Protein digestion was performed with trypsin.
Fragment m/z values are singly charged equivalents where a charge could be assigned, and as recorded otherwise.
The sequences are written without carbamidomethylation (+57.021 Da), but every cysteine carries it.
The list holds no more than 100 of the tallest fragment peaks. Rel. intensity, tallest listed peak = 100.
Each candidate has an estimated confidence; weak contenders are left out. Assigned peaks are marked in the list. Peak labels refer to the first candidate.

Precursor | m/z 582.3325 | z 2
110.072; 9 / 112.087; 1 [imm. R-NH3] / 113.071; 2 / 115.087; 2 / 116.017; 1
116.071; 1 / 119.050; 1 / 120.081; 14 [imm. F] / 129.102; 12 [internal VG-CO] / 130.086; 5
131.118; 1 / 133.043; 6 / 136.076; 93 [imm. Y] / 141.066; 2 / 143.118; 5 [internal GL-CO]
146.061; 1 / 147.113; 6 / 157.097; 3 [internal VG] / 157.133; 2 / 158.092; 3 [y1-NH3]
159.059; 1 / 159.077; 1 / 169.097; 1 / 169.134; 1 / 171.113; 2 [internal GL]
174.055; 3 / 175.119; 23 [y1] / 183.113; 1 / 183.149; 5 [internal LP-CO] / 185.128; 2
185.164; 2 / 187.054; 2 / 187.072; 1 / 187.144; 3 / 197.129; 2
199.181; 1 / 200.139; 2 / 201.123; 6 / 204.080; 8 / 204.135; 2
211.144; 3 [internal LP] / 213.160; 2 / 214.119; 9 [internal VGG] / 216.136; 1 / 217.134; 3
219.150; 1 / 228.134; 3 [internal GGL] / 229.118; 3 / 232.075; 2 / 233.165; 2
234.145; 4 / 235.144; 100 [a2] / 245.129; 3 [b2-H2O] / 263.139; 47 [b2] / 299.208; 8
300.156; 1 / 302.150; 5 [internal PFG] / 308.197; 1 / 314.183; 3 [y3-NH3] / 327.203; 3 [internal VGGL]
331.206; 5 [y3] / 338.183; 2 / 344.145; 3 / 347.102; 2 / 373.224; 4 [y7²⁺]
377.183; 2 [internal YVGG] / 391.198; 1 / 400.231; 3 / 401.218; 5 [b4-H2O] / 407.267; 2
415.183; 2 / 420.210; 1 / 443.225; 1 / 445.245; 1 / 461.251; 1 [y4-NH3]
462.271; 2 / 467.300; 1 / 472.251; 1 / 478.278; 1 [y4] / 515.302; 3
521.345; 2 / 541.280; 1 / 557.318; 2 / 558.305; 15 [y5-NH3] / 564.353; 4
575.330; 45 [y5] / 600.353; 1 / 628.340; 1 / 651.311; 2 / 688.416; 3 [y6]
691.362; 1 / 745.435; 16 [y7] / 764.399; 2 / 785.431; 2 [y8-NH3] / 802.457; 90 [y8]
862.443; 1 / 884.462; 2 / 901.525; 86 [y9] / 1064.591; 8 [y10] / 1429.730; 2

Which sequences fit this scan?
1) VYVGGLPFGVR (confidence 0.99)

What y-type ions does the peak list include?
y1, y3, y4, y5, y6, y7, y8, y9 and y10.

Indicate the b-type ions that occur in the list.
b2.

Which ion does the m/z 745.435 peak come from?
The peak at m/z 745.435 comes from y7, that is, the last 7 residues (GLPFGVR), charge 1+.